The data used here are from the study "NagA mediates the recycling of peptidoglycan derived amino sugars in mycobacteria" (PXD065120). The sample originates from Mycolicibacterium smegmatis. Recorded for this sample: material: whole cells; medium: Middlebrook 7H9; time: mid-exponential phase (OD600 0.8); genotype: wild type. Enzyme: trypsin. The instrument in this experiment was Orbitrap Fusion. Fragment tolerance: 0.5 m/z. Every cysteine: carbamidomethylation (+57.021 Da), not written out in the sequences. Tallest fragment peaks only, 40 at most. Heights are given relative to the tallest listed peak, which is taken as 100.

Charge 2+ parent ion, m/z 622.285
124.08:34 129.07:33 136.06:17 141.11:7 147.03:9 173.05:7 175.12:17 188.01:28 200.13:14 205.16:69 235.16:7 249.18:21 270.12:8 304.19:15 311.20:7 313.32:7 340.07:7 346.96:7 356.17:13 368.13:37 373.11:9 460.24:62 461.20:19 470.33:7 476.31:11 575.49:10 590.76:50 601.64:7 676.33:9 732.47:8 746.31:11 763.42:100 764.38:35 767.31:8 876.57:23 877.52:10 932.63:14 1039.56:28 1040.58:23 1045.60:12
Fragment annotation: 175.12 y1; 460.24 y4; 575.49 y5; 676.33 y6; 763.42 y7; 876.57 y8; 1039.56 y9; 205.16 b2; 368.13 b3; 356.17 y3-NH3; 746.31 y7-NH3; 767.31 b7-NH3; 340.07 a3; 136.06 Y immonium; 461.20 y4 13C; 764.38 y7 13C; 877.52 y8 13C; 1040.58 y9 13C
Ranking:
#1 GM[+15.9949]YISTDSPTR (prob. 0.99)
Molecular formula: C51H82N14O20S
Calculated mass: 1242.5551 Da
Cleavages seen: 7 of 10
Neutral mass: 1242.555 Da
Stretches of unproven order: G1-M2, S8-T10